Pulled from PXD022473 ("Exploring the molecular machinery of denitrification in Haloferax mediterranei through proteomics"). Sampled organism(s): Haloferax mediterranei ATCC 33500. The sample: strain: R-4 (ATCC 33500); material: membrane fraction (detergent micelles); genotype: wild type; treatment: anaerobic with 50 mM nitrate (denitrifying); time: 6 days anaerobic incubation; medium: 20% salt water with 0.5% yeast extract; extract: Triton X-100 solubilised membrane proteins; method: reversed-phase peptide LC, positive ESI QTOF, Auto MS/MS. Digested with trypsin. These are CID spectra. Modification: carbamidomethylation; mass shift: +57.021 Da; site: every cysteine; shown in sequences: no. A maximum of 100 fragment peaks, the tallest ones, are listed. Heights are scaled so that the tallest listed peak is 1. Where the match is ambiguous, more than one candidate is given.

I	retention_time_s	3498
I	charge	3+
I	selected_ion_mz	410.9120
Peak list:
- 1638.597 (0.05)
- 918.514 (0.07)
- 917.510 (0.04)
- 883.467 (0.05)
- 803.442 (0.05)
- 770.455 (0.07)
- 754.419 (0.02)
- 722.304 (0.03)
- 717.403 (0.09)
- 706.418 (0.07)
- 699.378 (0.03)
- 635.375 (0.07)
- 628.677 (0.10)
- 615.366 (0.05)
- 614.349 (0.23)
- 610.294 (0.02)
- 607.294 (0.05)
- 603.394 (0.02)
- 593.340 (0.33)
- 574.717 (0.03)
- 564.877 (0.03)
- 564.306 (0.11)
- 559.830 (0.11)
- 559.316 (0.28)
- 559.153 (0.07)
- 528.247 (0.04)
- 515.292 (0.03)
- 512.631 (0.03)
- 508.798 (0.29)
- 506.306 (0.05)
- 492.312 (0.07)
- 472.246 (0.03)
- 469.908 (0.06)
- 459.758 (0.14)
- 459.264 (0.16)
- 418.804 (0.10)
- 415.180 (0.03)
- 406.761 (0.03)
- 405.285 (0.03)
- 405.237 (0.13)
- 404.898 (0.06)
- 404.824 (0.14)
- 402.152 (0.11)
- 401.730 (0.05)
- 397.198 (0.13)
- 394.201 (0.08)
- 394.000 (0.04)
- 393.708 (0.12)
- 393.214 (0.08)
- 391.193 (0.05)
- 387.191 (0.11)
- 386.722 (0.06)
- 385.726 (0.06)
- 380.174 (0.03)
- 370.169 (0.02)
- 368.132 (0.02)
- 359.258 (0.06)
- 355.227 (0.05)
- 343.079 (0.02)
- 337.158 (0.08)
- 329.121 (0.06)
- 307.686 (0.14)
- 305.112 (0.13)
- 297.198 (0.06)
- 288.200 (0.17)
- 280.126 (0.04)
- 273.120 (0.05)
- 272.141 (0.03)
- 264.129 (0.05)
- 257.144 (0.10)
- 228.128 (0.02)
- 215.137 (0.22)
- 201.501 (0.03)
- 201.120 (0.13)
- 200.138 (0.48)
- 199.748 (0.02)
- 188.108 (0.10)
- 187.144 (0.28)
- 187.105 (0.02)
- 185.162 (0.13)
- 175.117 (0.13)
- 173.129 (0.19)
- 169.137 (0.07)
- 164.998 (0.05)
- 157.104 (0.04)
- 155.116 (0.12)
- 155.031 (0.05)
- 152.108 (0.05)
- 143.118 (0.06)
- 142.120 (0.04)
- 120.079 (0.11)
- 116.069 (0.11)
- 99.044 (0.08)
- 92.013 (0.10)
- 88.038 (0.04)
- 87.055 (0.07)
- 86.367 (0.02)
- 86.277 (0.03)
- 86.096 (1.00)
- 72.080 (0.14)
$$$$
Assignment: LTVFGVVKPDR (99%)
Modified residues: none; Calculated monoisotopic mass: 1229.7132 Da; Precursor error: +0.8 ppm; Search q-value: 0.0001; Precursor neutral mass: 1229.714 Da; Stretches of unproven order: G5-V6, P9-D10
Matched peaks:
m/z 175.117: y1
m/z 387.191: y3
m/z 515.292: y4
m/z 614.349: y5
m/z 307.686: y5(2+)
m/z 770.455: y7
m/z 385.726: y7(2+)
m/z 917.510: y8
m/z 459.264: y8(2+)
m/z 508.798: y9(2+)
m/z 559.316: y10(2+)
m/z 215.137: b2
m/z 273.120: y2-17
m/z 370.169: y3-17
m/z 187.144: a2
m/z 404.898: p-18(3+)
m/z 405.237: p-17(3+)
m/z 72.080: immonium V
m/z 86.096: immonium L/I
m/z 88.038: immonium D
m/z 120.079: immonium F